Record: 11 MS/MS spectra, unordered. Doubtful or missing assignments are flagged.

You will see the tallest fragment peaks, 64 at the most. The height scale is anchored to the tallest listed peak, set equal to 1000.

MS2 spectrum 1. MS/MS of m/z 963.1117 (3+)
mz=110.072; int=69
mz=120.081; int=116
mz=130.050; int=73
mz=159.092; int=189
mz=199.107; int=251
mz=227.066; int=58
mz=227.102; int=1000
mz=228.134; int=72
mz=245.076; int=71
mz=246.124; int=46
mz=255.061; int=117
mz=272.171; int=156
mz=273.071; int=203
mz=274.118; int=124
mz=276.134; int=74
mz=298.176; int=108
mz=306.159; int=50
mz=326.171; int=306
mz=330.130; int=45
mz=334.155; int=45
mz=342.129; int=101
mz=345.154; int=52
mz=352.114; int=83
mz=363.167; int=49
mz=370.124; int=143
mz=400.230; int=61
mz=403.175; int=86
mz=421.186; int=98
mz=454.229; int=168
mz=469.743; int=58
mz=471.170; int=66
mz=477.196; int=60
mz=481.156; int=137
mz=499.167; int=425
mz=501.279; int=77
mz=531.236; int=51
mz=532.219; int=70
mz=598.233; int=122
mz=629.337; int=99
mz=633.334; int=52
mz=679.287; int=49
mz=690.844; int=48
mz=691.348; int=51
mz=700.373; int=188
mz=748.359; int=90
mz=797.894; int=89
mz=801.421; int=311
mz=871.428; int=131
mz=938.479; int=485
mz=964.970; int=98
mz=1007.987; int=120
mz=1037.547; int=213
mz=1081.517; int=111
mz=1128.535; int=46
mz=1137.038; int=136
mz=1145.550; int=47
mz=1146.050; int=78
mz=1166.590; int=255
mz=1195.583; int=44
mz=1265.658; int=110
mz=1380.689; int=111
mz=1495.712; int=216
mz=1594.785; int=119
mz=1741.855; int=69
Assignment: [+42.0106]-DDPEVQFSWFVDDVEVHTAQTQPR
Posterior probability: 0.85
Other possibilities: none found
Modifications: acetylation on the N-terminus
Molecular formula: C128H183N33O44
Precursor mass error: +1.2 ppm
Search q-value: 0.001
Neutral mass: 2886.313 Da
Peak labels: {"272.171": "y2 +PR", "400.230": "y3 +Q", "501.279": "y4 +T", "629.337": "y5 +Q", "700.373": "y6 +A", "801.421": "y7 +T", "938.479": "y8 +H", "469.743": "y8^2+", "1037.547": "y9 +V", "1166.590": "y10 +E", "1265.658": "y11 +V", "633.334": "y11^2+", "1380.689": "y12 +D", "690.844": "y12^2+", "1495.712": "y13 +D", "748.359": "y13^2+", "1594.785": "y14 +V", "797.894": "y14^2+", "1741.855": "y15 +F", "871.428": "y15^2+", "1007.987": "y17^2+ +SW", "1081.517": "y18^2+ +F", "1145.550": "y19^2+ +Q", "273.071": "b2 +[+42.0106]-DD", "370.124": "b3 +P", "499.167": "b4 +E", "598.233": "b5 +V", "1137.038": "y19-17^2+", "255.061": "b2-18", "352.114": "b3-18", "481.156": "b4-18", "130.050": "a1", "245.076": "a2", "342.129": "a3", "471.170": "a4", "199.107": "int. PE-28", "227.102": "int. PE", "228.134": "int. VQ", "246.124": "int. SW-28", "274.118": "int. SW", "276.134": "int. QF", "306.159": "int. WF-28", "326.171": "int. PEV", "330.130": "int. VDD", "334.155": "int. WF", "345.154": "int. QFS-18", "363.167": "int. QFS", "403.175": "int. FSW-18", "421.186": "int. FSW", "454.229": "int. PEVQ", "477.196": "int. FVDD", "110.072": "Imm-H", "120.081": "Imm-F", "159.092": "Imm-W", "691.348": "y12^2+ 13C", "1146.050": "y19^2+ 13C"}

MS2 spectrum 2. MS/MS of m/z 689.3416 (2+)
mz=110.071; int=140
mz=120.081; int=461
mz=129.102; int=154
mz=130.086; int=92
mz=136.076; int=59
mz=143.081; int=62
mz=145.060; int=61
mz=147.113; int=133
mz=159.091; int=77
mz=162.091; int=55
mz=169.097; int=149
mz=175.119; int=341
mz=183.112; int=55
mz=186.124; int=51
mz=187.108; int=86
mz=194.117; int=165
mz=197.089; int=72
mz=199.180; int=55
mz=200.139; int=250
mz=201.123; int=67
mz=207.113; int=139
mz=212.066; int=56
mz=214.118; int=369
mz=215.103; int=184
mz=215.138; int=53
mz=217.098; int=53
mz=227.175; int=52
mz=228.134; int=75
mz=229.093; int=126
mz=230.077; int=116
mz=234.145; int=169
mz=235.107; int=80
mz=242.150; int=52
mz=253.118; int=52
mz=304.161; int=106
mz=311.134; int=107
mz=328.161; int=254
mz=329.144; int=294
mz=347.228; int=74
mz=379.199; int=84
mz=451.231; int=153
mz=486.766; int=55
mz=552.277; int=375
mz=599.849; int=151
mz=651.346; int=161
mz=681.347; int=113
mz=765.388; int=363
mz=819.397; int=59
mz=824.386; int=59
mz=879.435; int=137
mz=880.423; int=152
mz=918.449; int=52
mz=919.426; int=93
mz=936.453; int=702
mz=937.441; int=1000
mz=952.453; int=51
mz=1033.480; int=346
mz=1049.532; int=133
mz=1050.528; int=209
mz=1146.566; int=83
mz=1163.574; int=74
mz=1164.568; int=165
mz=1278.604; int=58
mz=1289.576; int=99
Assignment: VNN[+0.9840]LGNNVTFER
Posterior probability: 0.70
Other possibilities: VNNLGN[+0.9840]NVTFER 0.15; VN[+0.9840]NLGNNVTFER 0.10
From protein: Large ribosomal subunit protein eL22 (RpL22, P50887)
Neutral mass: 1376.669 Da
Peak labels (best match): {"175.119": "y1 +R", "304.161": "y2 +E", "451.231": "y3 +F", "552.277": "y4 +T", "651.346": "y5 +V", "765.388": "y6 +N", "879.435": "y7 +N", "936.453": "y8 +G", "1049.532": "y9 +L", "1164.568": "y10 +N[+0.9840]", "1278.604": "y11 +N", "214.118": "b2 +VN", "329.144": "b3 +N[+0.9840]", "918.449": "y8-18", "919.426": "y8-17", "197.089": "b2-17", "311.134": "b3-18", "186.124": "a2", "183.112": "int. VT-18", "201.123": "int. VT", "229.093": "int. NN", "230.077": "int. NN[+0.9840]", "328.161": "int. NNV", "120.081": "Imm-F"}

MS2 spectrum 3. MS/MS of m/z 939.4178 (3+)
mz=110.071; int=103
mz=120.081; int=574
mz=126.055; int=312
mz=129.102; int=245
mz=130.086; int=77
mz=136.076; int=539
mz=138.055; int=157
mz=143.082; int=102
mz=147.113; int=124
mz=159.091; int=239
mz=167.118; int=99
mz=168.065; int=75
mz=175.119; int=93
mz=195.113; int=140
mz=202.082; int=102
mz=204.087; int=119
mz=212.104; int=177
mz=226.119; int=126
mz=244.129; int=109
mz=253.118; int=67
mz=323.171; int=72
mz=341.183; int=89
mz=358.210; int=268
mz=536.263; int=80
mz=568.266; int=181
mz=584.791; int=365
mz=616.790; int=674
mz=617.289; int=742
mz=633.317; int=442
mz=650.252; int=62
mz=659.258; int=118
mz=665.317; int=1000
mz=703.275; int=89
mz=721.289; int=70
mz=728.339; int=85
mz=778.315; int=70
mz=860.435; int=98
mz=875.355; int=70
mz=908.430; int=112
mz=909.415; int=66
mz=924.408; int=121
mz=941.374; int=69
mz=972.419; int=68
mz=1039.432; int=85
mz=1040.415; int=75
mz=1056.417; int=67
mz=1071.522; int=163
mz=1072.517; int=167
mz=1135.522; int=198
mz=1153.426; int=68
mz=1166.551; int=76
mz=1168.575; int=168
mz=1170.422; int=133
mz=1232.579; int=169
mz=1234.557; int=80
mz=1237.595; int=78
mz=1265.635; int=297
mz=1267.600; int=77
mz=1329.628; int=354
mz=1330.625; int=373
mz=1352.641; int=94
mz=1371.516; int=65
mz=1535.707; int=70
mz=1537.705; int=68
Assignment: GGYGGGSGQGYN[+0.9840]NFAVPPP[+15.9949]NYQQMPNK
Posterior probability: 0.70
Other possibilities: GGYGGGSGQGYN[+0.9840]NFAVPPPNYQQM[+15.9949]PNK 0.10; GGYGGGSGQGYNN[+0.9840]FAVPPPNYQQM[+15.9949]PNK 0.05
From protein: RNA-binding protein cabeza (caz, Q27294)
Neutral mass: 2815.232 Da
Peak labels (best match): {"147.113": "y1 +K", "358.210": "y3 +PN", "908.430": "y7", "1135.522": "y9 +P[+15.9949]N", "568.266": "y9^2+", "1232.579": "y10 +P", "616.790": "y10^2+", "1329.628": "y11 +P", "665.317": "y11^2+", "721.289": "b9", "778.315": "b10 +G", "941.374": "b11 +Y", "1056.417": "b12 +N[+0.9840]", "129.102": "y1-18", "130.086": "y1-17", "244.129": "y2-17", "341.183": "y3-17", "728.339": "y6-17", "703.275": "b9-18", "1153.426": "b13-17", "1371.516": "b15-17", "167.118": "int. PP-28", "195.113": "int. PP", "202.082": "int. GGS", "212.104": "int. PN", "120.081": "Imm-F", "136.076": "Imm-Y", "617.289": "y10^2+ 13C", "1330.625": "y11 13C"}

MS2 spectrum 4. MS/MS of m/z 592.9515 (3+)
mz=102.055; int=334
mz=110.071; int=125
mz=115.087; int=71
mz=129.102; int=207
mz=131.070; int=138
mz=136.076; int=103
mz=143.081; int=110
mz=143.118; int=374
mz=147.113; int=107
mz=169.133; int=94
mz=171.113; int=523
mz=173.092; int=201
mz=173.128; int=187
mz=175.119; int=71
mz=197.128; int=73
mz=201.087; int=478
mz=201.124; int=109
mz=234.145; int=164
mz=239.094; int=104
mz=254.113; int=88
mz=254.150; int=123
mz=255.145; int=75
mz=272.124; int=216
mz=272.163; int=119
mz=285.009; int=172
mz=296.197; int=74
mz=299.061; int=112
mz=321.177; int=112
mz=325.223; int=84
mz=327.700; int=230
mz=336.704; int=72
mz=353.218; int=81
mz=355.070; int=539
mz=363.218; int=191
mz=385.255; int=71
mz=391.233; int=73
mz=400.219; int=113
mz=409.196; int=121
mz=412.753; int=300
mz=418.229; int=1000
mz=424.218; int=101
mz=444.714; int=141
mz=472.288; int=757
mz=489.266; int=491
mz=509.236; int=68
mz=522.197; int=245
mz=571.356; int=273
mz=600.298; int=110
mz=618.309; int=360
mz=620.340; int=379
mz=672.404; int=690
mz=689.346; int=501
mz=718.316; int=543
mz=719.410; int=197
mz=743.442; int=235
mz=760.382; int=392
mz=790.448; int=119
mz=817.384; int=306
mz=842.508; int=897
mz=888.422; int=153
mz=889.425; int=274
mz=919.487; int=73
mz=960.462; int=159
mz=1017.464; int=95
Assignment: KS[+79.9663]PEPVVAEAAEAPSSK
Posterior probability: 0.95
Other possibilities: none found
Modifications: phosphorylation on S2
Molecular formula: C73H122N19O30P
Precursor mass error: -0.9 ppm
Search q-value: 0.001
From protein: Cleavage and polyadenylation specificity factor subunit 6 (Cpsf6, Q9VSH4)
Neutral mass: 1775.833 Da
Peak labels: {"147.113": "y1 +K", "234.145": "y2 +S", "321.177": "y3 +S", "418.229": "y4 +P", "489.266": "y5 +A", "618.309": "y6 +E", "689.346": "y7 +A", "760.382": "y8 +A", "889.425": "y9 +E", "960.462": "y10 +A", "522.197": "b4", "718.316": "b6 +PV", "817.384": "b7 +V", "409.196": "b7^2+", "888.422": "b8 +A", "444.714": "b8^2+", "1017.464": "b9 +E", "509.236": "b9^2+", "129.102": "y1-18", "400.219": "y4-18", "600.298": "y6-18", "424.218": "b4-98", "620.340": "b6-98", "719.410": "b7-98", "790.448": "b8-98", "919.487": "b9-98", "115.087": "int. AA-28", "143.081": "int. AA", "143.118": "int. VA-28", "169.133": "int. PV-28", "171.113": "int. VA", "173.092": "int. AE-28", "197.128": "int. PV", "201.087": "int. AE", "254.113": "int. AEA-18", "272.124": "int. AEA", "296.197": "int. PVV", "102.055": "Imm-E"}

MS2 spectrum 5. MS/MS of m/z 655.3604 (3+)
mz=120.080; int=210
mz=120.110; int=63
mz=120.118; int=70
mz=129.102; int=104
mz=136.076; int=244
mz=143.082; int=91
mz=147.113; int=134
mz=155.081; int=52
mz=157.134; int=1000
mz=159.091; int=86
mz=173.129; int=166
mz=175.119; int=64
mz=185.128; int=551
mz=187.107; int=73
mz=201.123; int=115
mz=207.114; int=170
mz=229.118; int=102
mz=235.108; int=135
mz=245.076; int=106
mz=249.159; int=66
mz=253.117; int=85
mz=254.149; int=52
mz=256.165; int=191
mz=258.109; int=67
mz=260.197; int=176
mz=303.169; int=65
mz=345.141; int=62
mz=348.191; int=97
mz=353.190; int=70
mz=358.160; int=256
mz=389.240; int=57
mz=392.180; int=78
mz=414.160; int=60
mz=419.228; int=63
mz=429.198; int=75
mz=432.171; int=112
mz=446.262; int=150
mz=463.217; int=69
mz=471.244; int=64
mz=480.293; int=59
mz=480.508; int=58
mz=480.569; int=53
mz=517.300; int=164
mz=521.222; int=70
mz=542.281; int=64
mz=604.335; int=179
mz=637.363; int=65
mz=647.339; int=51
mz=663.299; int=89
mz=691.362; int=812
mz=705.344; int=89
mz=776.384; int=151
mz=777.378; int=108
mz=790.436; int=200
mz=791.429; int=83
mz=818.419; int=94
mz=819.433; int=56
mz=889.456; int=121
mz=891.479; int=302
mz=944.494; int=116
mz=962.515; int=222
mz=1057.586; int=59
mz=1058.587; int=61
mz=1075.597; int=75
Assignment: AIAYLN[+0.9840]ELLATVSSAGEIK
Posterior probability: 0.95
Other possibilities: none found
Modifications: deamidation on N6
Molecular formula: C88H146N20O30
Precursor mass error: +4.1 ppm
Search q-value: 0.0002
Neutral mass: 1963.059 Da
Peak labels: {"147.113": "y1 +K", "260.197": "y2 +I", "389.240": "y3 +E", "446.262": "y4 +G", "517.300": "y5 +A", "604.335": "y6 +S", "691.362": "y7 +S", "790.436": "y8 +V", "891.479": "y9 +T", "962.515": "y10 +A", "1075.597": "y11 +L", "185.128": "b2 +AI", "256.165": "b3 +A", "419.228": "b4 +Y", "647.339": "b6 +LN[+0.9840]", "776.384": "b7 +E", "889.456": "b8 +L", "129.102": "y1-18", "944.494": "y10-18", "1057.586": "y11-18", "157.134": "a2", "173.129": "int. TV-28", "187.107": "int. VS", "201.123": "int. TV", "207.114": "int. AY-28", "229.118": "int. LN[+0.9840]", "235.108": "int. AY", "245.076": "int. N[+0.9840]E", "258.109": "int. AGE", "345.141": "int. SAGE", "348.191": "int. IAY", "358.160": "int. LN[+0.9840]E", "392.180": "int. YLN[+0.9840]", "463.217": "int. AYLN[+0.9840]", "471.244": "int. LN[+0.9840]EL", "521.222": "int. YLN[+0.9840]E", "136.076": "Imm-Y", "1058.587": "y11-18 13C"}

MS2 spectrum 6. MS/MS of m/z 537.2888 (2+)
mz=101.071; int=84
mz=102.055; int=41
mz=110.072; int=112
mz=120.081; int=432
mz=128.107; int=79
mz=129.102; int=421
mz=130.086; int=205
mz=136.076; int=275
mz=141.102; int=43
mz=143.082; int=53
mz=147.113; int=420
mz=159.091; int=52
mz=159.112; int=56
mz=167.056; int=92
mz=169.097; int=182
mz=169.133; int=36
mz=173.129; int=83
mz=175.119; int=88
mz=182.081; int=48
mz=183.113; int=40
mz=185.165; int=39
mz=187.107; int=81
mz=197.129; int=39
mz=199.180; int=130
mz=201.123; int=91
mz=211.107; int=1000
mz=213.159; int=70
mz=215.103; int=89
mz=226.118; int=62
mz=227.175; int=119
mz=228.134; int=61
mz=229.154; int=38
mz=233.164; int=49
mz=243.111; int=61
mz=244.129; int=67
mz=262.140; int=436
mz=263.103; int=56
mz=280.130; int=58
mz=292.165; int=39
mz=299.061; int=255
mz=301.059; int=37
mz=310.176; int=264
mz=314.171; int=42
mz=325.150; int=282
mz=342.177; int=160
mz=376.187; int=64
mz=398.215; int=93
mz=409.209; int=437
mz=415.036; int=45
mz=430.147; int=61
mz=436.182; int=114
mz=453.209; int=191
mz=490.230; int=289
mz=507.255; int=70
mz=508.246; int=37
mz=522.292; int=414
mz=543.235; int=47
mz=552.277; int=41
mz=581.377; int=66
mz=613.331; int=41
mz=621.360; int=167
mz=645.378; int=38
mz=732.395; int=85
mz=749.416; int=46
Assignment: LNN[-17.0265]QVLFDK
Posterior probability: 0.20
Other possibilities: LN[-17.0265]NQVLFDK 0.15
Neutral mass: 1072.563 Da
Peak labels (best match): {"147.113": "y1 +K", "262.140": "y2 +D", "409.209": "y3 +F", "522.292": "y4 +L", "621.360": "y5 +V", "749.416": "y6 +Q", "228.134": "b2 +LN", "325.150": "b3 +N[-17.0265]", "453.209": "b4 +Q", "552.277": "b5 +V", "129.102": "y1-18", "130.086": "y1-17", "244.129": "y2-18", "732.395": "y6-17", "211.107": "b2-17", "436.182": "b4-17", "185.165": "int. VL-28", "213.159": "int. VL", "263.103": "int. FD", "376.187": "int. LFD", "101.071": "Imm-Q", "120.081": "Imm-F"}

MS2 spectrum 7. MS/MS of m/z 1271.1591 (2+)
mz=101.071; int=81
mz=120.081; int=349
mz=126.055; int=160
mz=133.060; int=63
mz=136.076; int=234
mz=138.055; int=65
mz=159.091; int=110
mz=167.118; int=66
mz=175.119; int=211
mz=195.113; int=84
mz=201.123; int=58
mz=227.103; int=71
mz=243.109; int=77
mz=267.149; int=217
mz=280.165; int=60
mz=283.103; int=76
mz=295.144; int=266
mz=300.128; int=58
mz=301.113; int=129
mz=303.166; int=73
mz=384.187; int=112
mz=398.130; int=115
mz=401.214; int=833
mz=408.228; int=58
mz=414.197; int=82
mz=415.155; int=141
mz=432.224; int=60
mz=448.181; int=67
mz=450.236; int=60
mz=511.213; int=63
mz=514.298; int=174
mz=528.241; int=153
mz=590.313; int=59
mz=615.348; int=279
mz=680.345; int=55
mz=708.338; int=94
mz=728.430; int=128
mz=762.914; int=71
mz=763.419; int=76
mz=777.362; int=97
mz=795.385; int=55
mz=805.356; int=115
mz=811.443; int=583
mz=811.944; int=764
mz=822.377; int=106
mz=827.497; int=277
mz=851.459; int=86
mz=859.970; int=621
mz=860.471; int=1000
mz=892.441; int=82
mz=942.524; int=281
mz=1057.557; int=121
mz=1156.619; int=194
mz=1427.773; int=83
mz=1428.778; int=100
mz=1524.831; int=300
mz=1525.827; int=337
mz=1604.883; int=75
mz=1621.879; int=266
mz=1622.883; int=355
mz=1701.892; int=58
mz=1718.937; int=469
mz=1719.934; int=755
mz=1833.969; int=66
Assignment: FFLN[+0.9840]GQNPPPGTIVDDVITLPER as its M+1 isotope
Posterior probability: 0.80
Other possibilities: none found
Neutral mass: 2540.304 Da (M+1 peak)
Peak labels: {"175.119": "y1 +R", "401.214": "y3 +PE", "514.298": "y4 +L", "615.348": "y5 +T", "728.430": "y6 +I", "827.497": "y7 +V", "942.524": "y8 +D", "1057.557": "y9 +D", "1156.619": "y10 +V", "1427.773": "y13 +GTI", "1524.831": "y14 +P", "762.914": "y14^2+", "1621.879": "y15 +P", "811.443": "y15^2+", "1718.937": "y16 +P", "859.970": "y16^2+", "295.144": "b2 +FF", "408.228": "b3 +L", "708.338": "b6 +N[+0.9840]GQ", "822.377": "b7 +N", "384.187": "y3-17", "1701.892": "y16-17", "851.459": "y16-17^2+", "805.356": "b7-17", "267.149": "a2", "680.345": "a6", "167.118": "int. PP-28", "195.113": "int. PP", "227.103": "int. PE", "243.109": "int. QN", "300.128": "int. GQN", "301.113": "int. N[+0.9840]GQ", "414.197": "int. LN[+0.9840]GQ", "415.155": "int. N[+0.9840]GQN", "450.236": "int. PPPGT", "101.071": "Imm-Q", "120.081": "Imm-F", "763.419": "y14^2+ 13C", "811.944": "y15^2+ 13C", "860.471": "y16^2+ 13C", "1428.778": "y13 13C", "1525.827": "y14 13C", "1622.883": "y15 13C", "1719.934": "y16 13C"}

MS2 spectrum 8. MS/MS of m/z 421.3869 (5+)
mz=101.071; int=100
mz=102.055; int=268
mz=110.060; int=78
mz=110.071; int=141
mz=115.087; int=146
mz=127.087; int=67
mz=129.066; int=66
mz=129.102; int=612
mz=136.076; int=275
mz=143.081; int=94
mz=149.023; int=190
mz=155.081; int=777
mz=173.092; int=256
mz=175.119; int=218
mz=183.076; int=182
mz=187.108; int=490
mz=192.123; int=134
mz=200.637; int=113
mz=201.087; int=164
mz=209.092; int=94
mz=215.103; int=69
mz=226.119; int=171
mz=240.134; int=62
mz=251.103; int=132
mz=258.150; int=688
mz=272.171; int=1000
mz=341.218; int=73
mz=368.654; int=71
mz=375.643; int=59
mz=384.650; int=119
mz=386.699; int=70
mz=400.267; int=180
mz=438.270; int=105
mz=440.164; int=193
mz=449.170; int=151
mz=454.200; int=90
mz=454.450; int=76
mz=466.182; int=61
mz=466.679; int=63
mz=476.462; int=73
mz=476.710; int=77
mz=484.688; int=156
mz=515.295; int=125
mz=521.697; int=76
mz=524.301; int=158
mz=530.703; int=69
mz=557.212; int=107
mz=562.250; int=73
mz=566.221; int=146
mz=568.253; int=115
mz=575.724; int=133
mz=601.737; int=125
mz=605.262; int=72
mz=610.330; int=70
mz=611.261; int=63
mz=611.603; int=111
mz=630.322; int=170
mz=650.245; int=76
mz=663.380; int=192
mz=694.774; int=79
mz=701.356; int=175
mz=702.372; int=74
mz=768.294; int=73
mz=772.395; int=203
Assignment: EAAEEDRN[+0.9840]HDYAADDKPR
Posterior probability: 0.75
Other possibilities: EAAEEDRNHDYAADDKPR as its M+1 isotope 0.05
From protein: FACT complex subunit spt16 (dre4, Q8IRG6)
Neutral mass: 2101.898 Da
Peak labels (best match): {"175.119": "y1 +R", "272.171": "y2 +P", "400.267": "y3 +K", "200.637": "y3^2+", "515.295": "y4 +D", "258.150": "y4^2+", "630.322": "y5 +D", "701.356": "y6 +A", "772.395": "y7 +A", "386.699": "y7^2+", "568.253": "y14^3+", "201.087": "b2 +EA", "192.123": "y3-17^2+", "183.076": "b2-18", "575.724": "b10-18^2+", "102.055": "a1", "173.092": "a2", "115.087": "int. AA-28", "143.081": "int. AA", "110.071": "Imm-H", "136.076": "Imm-Y"}

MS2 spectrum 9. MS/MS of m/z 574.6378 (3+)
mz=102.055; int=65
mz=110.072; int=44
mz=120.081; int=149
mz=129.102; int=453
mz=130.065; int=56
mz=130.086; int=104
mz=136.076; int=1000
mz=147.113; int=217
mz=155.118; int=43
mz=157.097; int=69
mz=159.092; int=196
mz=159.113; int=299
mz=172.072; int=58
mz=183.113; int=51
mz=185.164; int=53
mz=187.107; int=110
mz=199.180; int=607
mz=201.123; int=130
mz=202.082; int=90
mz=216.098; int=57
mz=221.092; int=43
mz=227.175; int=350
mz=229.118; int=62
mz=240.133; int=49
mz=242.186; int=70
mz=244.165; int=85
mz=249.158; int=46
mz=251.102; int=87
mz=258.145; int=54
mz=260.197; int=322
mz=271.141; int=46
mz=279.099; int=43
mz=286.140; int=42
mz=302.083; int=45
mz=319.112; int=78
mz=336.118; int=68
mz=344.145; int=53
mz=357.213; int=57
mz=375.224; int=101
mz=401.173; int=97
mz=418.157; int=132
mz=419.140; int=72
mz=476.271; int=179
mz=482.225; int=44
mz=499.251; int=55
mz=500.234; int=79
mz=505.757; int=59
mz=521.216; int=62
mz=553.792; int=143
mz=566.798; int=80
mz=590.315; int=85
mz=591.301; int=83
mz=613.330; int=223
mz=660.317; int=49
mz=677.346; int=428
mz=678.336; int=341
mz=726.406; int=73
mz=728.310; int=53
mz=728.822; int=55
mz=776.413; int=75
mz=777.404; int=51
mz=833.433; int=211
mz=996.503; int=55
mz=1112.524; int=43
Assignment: LIVGN[+0.9840]LDYGVSNTDIK
Posterior probability: 0.90
Other possibilities: none found
Modifications: deamidation on N5
Molecular formula: C76H124N18O27
Precursor mass error: +1.9 ppm
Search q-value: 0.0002
From protein: LD24793p (Ref1, Q9V3E7)
Neutral mass: 1720.892 Da
Peak labels: {"147.113": "y1 +K", "260.197": "y2 +I", "375.224": "y3 +D", "476.271": "y4 +T", "590.315": "y5 +N", "677.346": "y6 +S", "776.413": "y7 +V", "833.433": "y8 +G", "996.503": "y9 +Y", "227.175": "b2 +LI", "726.406": "b7", "129.102": "y1-18", "130.086": "y1-17", "242.186": "y2-18", "357.213": "y3-18", "660.317": "y6-17", "199.180": "a2", "157.097": "int. VG", "159.113": "int. VS-28", "187.107": "int. VS", "201.123": "int. N[+0.9840]L-28", "202.082": "int. SN", "216.098": "int. NT", "221.092": "int. YG", "229.118": "int. N[+0.9840]L", "251.102": "int. DY-28", "279.099": "int. DY", "286.140": "int. GN[+0.9840]L", "336.118": "int. DYG", "344.145": "int. N[+0.9840]LD", "418.157": "int. SNTD", "136.076": "Imm-Y"}

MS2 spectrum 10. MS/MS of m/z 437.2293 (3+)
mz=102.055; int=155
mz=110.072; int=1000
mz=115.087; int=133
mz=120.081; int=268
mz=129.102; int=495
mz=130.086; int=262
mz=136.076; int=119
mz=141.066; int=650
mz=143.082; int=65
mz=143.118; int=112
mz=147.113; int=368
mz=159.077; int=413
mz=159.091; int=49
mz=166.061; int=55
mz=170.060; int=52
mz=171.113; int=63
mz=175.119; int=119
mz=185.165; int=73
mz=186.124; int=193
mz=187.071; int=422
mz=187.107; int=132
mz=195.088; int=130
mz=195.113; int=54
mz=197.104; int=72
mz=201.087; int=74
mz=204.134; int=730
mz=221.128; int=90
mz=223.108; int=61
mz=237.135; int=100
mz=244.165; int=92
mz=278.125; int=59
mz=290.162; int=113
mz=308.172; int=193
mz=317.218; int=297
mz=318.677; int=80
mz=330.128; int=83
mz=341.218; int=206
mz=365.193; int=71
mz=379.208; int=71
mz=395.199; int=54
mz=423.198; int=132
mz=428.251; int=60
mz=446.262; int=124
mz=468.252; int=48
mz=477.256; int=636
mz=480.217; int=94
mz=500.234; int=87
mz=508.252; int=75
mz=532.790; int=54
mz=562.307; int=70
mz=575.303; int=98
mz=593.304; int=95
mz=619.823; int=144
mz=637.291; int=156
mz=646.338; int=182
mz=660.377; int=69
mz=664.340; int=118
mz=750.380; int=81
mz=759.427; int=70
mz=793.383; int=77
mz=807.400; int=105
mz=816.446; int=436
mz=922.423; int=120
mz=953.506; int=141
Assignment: AN[+0.9840]AVHGLAEEIGK
Posterior probability: 0.99
Other possibilities: none found
Modifications: deamidation on N2
Molecular formula: C56H92N16O20
Precursor mass error: -1.0 ppm
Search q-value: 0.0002
From protein: Putative RNA-binding protein Alsin2 (Alsin2, Q9VVI1)
Neutral mass: 1308.666 Da
Peak labels: {"147.113": "y1 +K", "204.134": "y2 +G", "317.218": "y3 +I", "446.262": "y4 +E", "575.303": "y5 +E", "646.338": "y6 +A", "759.427": "y7 +L", "816.446": "y8 +G", "953.506": "y9 +H", "477.256": "y9^2+", "562.307": "y11^2+ +AV", "619.823": "y12^2+ +N[+0.9840]", "187.071": "b2 +AN[+0.9840]", "664.340": "b7", "129.102": "y1-18", "130.086": "y1-17", "186.124": "y2-18", "187.107": "y2-17", "428.251": "y4-18", "468.252": "y9-18^2+", "159.077": "a2", "143.118": "int. AV-28", "171.113": "int. AV", "195.088": "int. HG", "201.087": "int. AE", "237.135": "int. VH", "308.172": "int. AVH", "330.128": "int. AEE", "365.193": "int. AVHG", "379.208": "int. HGLA", "423.198": "int. N[+0.9840]AVH", "102.055": "Imm-E", "110.072": "Imm-H"}

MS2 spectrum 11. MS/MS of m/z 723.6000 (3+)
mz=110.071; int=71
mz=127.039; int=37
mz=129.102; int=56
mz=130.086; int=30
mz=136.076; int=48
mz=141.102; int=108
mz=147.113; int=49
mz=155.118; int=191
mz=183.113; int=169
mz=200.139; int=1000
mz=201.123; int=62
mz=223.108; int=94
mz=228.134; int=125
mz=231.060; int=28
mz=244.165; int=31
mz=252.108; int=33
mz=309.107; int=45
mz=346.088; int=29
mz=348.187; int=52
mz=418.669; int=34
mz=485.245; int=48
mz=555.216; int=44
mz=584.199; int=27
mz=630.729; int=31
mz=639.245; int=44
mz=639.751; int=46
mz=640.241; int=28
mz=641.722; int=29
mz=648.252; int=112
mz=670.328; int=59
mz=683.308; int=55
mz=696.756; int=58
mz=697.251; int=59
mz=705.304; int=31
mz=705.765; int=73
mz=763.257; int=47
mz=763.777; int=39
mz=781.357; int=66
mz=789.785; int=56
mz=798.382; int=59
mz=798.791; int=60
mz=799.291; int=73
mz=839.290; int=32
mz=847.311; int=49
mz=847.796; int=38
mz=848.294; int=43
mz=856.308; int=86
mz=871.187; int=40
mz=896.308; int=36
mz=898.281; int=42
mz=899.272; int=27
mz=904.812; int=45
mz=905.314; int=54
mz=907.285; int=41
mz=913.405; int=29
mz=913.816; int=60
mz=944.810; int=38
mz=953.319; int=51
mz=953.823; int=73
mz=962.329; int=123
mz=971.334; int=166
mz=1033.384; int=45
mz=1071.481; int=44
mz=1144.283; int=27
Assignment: NIDDDADDADSADQGQHNSK plus a calcium ion in place of two protons (+37.947 Da), site not determined
Posterior probability: 0.90
Other possibilities: none found
From protein: Chromosomal protein D1 (D1, P22058)
Neutral mass: 2167.778 Da
Peak labels: {"147.113": "y1 +K", "348.187": "y3 +NS", "485.245": "y4 +H", "670.328": "y6 +GQ", "798.382": "y7 +Q", "913.405": "y8 +D", "1071.481": "y10 +SA", "648.252": "y12^2+ +AD[+37.9469]", "705.765": "y13^2+ +D", "798.791": "y15^2+ +AD", "856.308": "y16^2+ +D", "913.816": "y17^2+ +D", "971.334": "y18^2+ +D", "228.134": "b2 +NI", "129.102": "y1-18", "130.086": "y1-17", "781.357": "y7-17", "639.245": "y12-18^2+", "696.756": "y13-18^2+", "697.251": "y13-17^2+", "789.785": "y15-18^2+", "847.311": "y16-18^2+", "847.796": "y16-17^2+", "904.812": "y17-18^2+", "905.314": "y17-17^2+", "962.329": "y18-18^2+", "200.139": "a2", "231.060": "int. DD", "252.108": "int. HN", "346.088": "int. DDD", "110.071": "Imm-H", "639.751": "y12-18^2+ 13C", "799.291": "y15^2+ 13C", "848.294": "y16-17^2+ 13C"}

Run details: The sample material stems from Drosophila melanogaster. Digested with trypsin. The instrument in this experiment was Q Exactive; ions were fragmented by HCD.